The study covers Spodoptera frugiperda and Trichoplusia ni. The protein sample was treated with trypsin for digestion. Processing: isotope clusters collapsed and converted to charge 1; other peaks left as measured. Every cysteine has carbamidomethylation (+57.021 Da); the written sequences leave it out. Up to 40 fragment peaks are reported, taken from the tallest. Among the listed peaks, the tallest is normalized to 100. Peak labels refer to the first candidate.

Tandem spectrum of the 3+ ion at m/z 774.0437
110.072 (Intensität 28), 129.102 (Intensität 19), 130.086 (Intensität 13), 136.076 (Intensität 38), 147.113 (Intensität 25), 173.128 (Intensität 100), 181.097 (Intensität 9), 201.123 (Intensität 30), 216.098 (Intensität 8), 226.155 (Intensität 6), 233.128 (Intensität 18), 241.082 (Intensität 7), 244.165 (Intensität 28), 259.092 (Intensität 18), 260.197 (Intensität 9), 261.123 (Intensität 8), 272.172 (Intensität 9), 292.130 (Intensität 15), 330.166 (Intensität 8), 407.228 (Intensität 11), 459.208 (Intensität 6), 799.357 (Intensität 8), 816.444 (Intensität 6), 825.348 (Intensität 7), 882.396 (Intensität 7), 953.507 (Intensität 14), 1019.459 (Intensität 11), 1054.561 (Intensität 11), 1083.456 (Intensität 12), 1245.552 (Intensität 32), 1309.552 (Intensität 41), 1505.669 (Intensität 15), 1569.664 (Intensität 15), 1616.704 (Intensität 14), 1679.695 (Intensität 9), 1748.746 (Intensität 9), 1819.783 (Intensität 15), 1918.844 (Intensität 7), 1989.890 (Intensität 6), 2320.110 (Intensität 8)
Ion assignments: 147.11 y1 +K | 260.20 y2 +L | 816.44 y8 | 953.51 y9 +H | 1054.56 y10 +T | 216.10 b2 +NT | 825.35 b8 | 1748.75 b16 | 1819.78 b17 +A | 1918.84 b18 +V | 1989.89 b19 +A | 129.10 y1-H2O | 130.09 y1-NH3 | 1616.70 b15-NH3 | 2320.11 p | 110.07 immonium H
Leading candidate: NTSHGDVNLDNVTHEDAVAALK
Estimated confidence: 99%
PTMs: none; Theoretical neutral mass: 2319.1091 Da; Precursor mass error: +0.1 ppm; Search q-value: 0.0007; Precursor neutral mass: 2319.109 Da; Order not shown by the fragments: N1-T2, S3-N8, L9-V12, E15-D16